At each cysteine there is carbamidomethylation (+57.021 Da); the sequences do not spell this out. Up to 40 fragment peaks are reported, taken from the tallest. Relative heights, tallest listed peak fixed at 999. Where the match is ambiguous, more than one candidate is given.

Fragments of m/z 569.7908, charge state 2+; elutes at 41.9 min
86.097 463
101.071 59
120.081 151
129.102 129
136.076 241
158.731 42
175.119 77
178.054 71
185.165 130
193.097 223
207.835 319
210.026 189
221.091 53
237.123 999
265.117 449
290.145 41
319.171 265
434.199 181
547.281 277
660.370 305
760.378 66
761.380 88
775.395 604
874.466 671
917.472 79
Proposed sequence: TYVDLLDSGR (99%)
Calculated mass: 1137.5666 Da
Matched intensity: 73%
Bonds covered: 7 of 9
Protein match: DUF885 domain-containing protein (RAM_15115, A0A9R0NVR3)
Position in protein: 1737-1746
Measured neutral mass: 1137.567 Da
Order not shown by the fragments: T1-Y2, S8-G9
Fragment assignments: 86.097 -> immonium L/I; 136.076 -> immonium Y; 175.119 -> y1; 237.123 -> a2; 265.117 -> b2; 319.171 -> y3; 434.199 -> y4; 547.281 -> y5; 660.370 -> y6; 775.395 -> y7; 874.466 -> y8

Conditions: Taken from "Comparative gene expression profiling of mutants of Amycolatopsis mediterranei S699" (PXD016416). The sample under study is from Amycolatopsis mediterranei S699. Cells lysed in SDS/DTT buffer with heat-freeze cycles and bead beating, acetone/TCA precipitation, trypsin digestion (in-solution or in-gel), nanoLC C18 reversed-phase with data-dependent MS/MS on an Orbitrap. Experimental condition: material: cells. The digest was prepared with trypsin. Instrument for these spectra: Q Exactive.